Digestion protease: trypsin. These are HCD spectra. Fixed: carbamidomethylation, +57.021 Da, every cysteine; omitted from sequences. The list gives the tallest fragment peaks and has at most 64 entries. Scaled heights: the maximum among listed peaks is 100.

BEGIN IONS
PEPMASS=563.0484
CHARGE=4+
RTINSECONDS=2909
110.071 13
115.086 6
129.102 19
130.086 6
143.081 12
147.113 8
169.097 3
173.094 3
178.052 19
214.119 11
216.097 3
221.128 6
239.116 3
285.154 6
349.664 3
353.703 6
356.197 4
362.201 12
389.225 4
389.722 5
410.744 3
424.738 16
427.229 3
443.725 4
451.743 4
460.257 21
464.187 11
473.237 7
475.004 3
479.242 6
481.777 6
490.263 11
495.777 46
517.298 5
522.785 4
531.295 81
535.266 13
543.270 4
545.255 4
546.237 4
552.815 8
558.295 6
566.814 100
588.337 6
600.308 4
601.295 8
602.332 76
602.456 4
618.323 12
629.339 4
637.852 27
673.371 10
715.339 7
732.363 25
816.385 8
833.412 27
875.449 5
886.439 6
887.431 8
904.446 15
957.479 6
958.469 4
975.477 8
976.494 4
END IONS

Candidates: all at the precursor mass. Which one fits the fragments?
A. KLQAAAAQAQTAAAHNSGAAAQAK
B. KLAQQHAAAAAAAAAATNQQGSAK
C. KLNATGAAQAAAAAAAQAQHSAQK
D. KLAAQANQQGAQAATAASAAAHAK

Answer: B
A count of matched b and y ions gives 1 for A, 18 for B, 1 for C and 1 for D.

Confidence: near certain, 99%
Annotation: y(1) = 147.113 | y(4) = 362.201 | y(5) = 490.263 | y(6) = 618.323 | y(7) = 732.363 | y(8) = 833.412 | y(9) = 904.446 | y(10) = 975.477 | b(6)^2 = 353.703 | b(7)^2 = 389.225 | b(8)^2 = 424.738 | b(9)^2 = 460.257 | b(10)^2 = 495.777 | b(11)^2 = 531.295 | b(12)^2 = 566.814 | b(13)^2 = 602.332 | b(14)^2 = 637.852 | b(15)^2 = 673.371 | y(1)-H2O = 129.102 | y(1)-NH3 = 130.086 | y(4)-NH3^2 = 173.094 | y(5)-NH3 = 473.237 | y(6)-H2O = 600.308 | y(6)-NH3 = 601.295 | y(7)-NH3 = 715.339 | y(8)-NH3 = 816.385 | y(9)-H2O = 886.439 | y(9)-NH3 = 887.431 | y(9)-H2O^2 = 443.725 | y(10)-H2O = 957.479 | y(10)-NH3 = 958.469 | y(10)-H2O^2 = 479.242 | b(9)-NH3^2 = 451.743 | b(11)-NH3^2 = 522.785 | b(12)-NH3^2 = 558.295 | b(14)-NH3^2 = 629.339 | int(AA-CO) = 115.086 | int(AA) = 143.081 | int(AAA) = 214.119 | int(TN) = 216.097 | int(AAAA) = 285.154 | Imm-H = 110.071